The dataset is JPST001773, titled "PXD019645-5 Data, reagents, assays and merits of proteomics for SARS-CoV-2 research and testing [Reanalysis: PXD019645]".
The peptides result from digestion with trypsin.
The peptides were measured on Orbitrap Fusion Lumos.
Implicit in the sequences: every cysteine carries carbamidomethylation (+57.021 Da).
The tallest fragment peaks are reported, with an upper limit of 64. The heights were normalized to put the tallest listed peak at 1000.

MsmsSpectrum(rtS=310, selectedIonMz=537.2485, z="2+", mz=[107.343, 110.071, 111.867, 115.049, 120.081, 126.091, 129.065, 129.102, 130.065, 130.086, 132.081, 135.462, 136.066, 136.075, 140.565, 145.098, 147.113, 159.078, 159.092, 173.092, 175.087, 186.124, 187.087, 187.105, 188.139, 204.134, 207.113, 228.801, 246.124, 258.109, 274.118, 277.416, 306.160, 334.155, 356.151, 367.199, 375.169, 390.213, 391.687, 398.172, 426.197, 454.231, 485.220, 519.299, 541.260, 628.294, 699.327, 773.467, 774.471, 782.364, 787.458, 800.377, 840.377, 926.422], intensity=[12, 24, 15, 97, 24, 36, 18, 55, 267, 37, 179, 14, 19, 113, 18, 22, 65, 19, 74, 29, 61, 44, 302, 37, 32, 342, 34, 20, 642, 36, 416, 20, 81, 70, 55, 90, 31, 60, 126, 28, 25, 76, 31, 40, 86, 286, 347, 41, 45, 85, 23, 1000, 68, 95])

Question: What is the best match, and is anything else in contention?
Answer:
  SWTASSSYGK	confident

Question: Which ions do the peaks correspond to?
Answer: {"y1": 147.113, "y2": 204.134, "y3": 367.199, "y4": 454.231, "y5": 541.260, "y6": 628.294, "y7": 699.327, "y8": 800.377, "b2": 274.118, "b3": 375.169, "y1-H2O": 129.102, "y1-NH3": 130.086, "y2-H2O": 186.124, "y2-NH3": 187.105, "y8-H2O": 782.364, "y8-H2O++": 391.687, "y9-NH3++": 485.220, "a2": 246.124, "internal TA-CO": 145.098, "internal AS": 159.078, "internal TA": 173.092, "immonium Y": 136.075, "immonium W": 159.092}

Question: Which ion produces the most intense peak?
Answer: The signal at m/z 800.377 corresponds to y8, namely the last 8 residues (TASSSYGK), charge 1+.

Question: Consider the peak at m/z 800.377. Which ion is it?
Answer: Ion: y8. m/z: 800.377. Corresponds to the last 8 residues (TASSSYGK), charge 1+.

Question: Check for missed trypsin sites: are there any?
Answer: It has none.